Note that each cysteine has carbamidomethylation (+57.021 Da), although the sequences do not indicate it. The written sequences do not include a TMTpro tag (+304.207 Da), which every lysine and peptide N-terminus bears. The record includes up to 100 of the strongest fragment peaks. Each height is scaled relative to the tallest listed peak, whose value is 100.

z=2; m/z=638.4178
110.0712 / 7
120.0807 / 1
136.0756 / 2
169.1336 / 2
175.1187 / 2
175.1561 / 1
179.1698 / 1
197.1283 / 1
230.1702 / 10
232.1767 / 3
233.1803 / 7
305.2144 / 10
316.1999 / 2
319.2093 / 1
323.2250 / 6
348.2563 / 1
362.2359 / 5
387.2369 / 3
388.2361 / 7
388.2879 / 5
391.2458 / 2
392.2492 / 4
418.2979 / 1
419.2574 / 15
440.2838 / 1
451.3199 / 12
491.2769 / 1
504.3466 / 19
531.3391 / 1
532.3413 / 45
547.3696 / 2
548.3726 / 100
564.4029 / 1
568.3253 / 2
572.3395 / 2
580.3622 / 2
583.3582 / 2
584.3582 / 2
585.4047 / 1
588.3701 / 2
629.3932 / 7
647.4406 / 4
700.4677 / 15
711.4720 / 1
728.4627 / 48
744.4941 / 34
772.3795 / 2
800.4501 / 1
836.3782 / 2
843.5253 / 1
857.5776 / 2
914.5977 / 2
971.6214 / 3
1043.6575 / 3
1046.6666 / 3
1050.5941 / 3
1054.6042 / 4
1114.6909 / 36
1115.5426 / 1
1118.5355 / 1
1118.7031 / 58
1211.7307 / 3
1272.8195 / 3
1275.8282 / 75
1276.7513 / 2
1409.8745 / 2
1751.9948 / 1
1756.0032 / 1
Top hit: GGLPVPK
Estimated confidence: high, 99%
Also possible: none
Modifications: only the fixed ones
Molecular formula: C47[13C]14H104N10[15N]4O14
Mass error: +0.2 ppm
Matched intensity: 64%
Bonds covered: 6 of 6
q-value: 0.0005
Precursor neutral mass: 1274.821 Da
Order not shown by the fragments: none
Peak annotations: [(548.3726, "y2"), (1275.8282, "p"), (728.4627, "b5"), (532.3413, "b3"), (744.4941, "y4"), (504.3466, "a3"), (700.4677, "a5"), (419.2574, "b2"), (451.3199, "y1"), (305.2144, "intact tag"), (629.3932, "b4"), (362.2359, "b1"), (647.4406, "y3"), (857.5776, "y5"), (169.1336, "int PV-28"), (914.5977, "y6"), (197.1283, "int PV")]

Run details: The sample is from Rattus norvegicus. Sample conditions: material: hippocampus; time: aged (70 weeks old at start); tmt mix: ethanol gavage and water gavage rats; fraction: 13. Enzyme used for proteolysis: trypsin. Instrument = Q Exactive HF.